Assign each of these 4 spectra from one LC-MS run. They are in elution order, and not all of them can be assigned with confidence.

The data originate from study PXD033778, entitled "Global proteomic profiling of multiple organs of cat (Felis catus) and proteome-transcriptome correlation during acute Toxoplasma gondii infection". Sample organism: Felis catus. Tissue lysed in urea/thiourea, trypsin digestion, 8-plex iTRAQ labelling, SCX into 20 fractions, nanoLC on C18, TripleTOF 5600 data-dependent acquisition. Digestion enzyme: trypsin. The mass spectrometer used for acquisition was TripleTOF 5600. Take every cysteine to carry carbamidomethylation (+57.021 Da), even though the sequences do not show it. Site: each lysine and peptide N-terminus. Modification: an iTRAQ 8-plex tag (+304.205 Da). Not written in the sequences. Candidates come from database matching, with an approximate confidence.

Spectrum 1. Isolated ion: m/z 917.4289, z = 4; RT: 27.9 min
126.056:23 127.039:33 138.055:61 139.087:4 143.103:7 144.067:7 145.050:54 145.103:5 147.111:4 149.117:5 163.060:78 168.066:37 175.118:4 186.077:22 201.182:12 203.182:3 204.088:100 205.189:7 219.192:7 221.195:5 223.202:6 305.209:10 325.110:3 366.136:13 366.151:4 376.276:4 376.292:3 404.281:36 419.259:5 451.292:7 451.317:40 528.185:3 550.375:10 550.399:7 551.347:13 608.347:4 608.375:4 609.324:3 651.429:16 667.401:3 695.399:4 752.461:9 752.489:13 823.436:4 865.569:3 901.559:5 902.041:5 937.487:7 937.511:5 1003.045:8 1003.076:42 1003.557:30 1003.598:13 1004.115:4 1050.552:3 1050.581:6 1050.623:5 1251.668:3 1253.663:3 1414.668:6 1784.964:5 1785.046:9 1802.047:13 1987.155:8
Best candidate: VFGSQN[Glycan:HexNAc2Hex9]LTTVK
Match probability: 0.90
Other possibilities: none
Molecular formula: C137[13C]14H252N22[15N]2O78
Intensity explained: 50%
Precursor neutral mass: 3665.686 Da
Peak assignments:
451.317: y1 +K
651.429: y3 +TV
752.489: y4 +T
865.569: y5 +L
404.281: b1 +V
551.347: b2 +F
608.375: b3 +G
695.399: b4 +S
937.511: b6 +QN
1050.581: b7 +L
376.292: a1
138.055: HexNAc fragment
144.067: HexNAc fragment
168.066: HexNAc-2H2O
186.077: HexNAc-H2O
204.088: HexNAc
366.136: HexHexNAc
528.185: Hex2HexNAc
1003.076: Y1²⁺
1802.047: Y0

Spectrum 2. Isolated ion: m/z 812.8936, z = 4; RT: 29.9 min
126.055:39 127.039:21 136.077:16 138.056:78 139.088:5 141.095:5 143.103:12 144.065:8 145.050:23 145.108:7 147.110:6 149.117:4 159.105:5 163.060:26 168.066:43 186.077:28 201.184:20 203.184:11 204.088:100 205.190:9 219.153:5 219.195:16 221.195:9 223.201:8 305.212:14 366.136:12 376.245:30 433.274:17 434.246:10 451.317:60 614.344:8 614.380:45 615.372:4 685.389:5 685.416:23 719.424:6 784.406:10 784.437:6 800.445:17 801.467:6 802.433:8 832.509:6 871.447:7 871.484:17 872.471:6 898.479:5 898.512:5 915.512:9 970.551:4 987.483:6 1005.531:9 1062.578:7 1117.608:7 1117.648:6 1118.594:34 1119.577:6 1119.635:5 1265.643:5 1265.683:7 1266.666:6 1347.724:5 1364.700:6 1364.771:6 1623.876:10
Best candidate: not identified
Precursor neutral mass: 3247.545 Da

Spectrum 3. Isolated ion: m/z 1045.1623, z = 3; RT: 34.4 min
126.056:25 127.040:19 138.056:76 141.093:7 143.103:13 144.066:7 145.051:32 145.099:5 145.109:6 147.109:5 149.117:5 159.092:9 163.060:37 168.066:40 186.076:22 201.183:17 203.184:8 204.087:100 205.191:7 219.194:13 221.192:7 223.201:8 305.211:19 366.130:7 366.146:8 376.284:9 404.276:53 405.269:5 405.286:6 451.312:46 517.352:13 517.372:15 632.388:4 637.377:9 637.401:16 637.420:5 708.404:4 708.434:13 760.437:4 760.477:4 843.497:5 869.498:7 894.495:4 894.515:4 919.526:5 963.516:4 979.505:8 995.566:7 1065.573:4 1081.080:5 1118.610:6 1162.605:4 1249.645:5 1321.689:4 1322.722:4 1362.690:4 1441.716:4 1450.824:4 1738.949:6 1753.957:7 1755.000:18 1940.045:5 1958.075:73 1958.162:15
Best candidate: VIN[Glycan:HexNAc2Hex6]ETWAWK
Match probability: 0.90
Other possibilities: none
Molecular formula: C121[13C]14H213N21[15N]2O60
Intensity explained: 60%
Precursor neutral mass: 3132.465 Da
Peak assignments:
451.312: y1 +K
637.401: y2 +W
708.434: y3 +A
894.515: y4 +W
995.566: y5 +T
404.276: b1 +V
517.372: b2 +I
760.437: b4 +NE
1118.610: b7 +TWA
843.497: b5-H2O
376.284: a1
138.056: HexNAc fragment
144.066: HexNAc fragment
168.066: HexNAc-2H2O
186.076: HexNAc-H2O
204.087: HexNAc
366.146: HexHexNAc
1081.080: Y2²⁺
1755.000: Y0
1958.075: Y1
159.092: imm(W)
305.211: cleaved tag

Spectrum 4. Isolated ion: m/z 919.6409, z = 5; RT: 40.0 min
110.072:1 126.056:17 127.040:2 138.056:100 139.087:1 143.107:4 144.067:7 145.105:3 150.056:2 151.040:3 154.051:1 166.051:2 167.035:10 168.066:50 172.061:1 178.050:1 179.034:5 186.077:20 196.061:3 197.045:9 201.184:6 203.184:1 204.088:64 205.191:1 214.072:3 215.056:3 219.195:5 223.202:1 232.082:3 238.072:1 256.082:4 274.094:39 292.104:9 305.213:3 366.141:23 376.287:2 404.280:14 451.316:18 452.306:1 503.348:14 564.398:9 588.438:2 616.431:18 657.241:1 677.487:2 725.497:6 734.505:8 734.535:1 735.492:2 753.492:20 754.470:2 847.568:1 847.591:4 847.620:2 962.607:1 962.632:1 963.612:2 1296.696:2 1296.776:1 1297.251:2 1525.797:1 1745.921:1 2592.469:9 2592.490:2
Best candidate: no peptide assigned
Precursor neutral mass: 4593.168 Da